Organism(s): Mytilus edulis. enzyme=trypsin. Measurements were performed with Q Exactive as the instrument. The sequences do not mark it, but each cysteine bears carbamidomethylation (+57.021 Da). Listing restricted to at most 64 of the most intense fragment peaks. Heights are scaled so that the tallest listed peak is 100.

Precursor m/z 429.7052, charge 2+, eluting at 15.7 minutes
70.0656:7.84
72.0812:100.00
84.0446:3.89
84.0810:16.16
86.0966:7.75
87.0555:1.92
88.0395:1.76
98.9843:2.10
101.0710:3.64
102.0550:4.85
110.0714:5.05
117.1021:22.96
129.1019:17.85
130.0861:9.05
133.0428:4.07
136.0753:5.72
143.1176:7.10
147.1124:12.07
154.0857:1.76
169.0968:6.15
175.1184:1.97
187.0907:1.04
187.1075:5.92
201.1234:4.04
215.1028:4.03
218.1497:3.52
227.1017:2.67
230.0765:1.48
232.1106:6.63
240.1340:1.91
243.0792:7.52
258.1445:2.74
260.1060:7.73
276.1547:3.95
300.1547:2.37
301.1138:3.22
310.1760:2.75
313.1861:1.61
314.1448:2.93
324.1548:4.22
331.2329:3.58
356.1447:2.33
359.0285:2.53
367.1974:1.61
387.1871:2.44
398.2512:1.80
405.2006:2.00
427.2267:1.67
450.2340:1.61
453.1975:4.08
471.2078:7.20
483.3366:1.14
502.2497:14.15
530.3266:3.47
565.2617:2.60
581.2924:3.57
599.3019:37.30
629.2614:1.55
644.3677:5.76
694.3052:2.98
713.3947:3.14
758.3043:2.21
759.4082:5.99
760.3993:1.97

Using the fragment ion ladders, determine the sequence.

Precursor m/z 429.7052, charge 2+, neutral mass 857.396 Da.

y series, C-terminal residue first, counted from water plus a proton (19.018):
y1 147.1124: +128.0946 = K
y2 276.1547: +129.0423 = E
y3 405.2006: +129.0459 = E
y4 502.2497: +97.0491 = P
y5 599.3019: +97.0522 = P
Last y -> MH+ (whole peptide): 259.10 = a gap (could be C(+57.02) + V, or M + Q, in either order)

Reading, N- to C-terminus: (259.10 Da)PPEEK (unresolved stretches are given as masses).

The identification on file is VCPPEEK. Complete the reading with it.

Gap 259.10 -> VC[Carbamidomethyl] (259.099)
Whole peptide: calculated 857.395 Da, measured 857.396.

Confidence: almost certain
Annotation: imm P 70.0656, imm V 72.0812, imm E-H2O 84.0446, imm K-NH3 84.0810, imm E 102.0550, y(1)-H2O 129.1019, y(1)-NH3 130.0861, imm C(cam) 133.0428, y(1) 147.1124, internal PE 227.1017, a(2) 232.1106, y(2)-H2O 258.1445, b(2) 260.1060, y(2) 276.1547, y(5)²⁺ 300.1547, internal PPE 324.1548, internal PEE 356.1447, y(3)-H2O 387.1871, y(3) 405.2006, internal PPEE 453.1975, y(4) 502.2497, y(5)-H2O 581.2924, y(5) 599.3019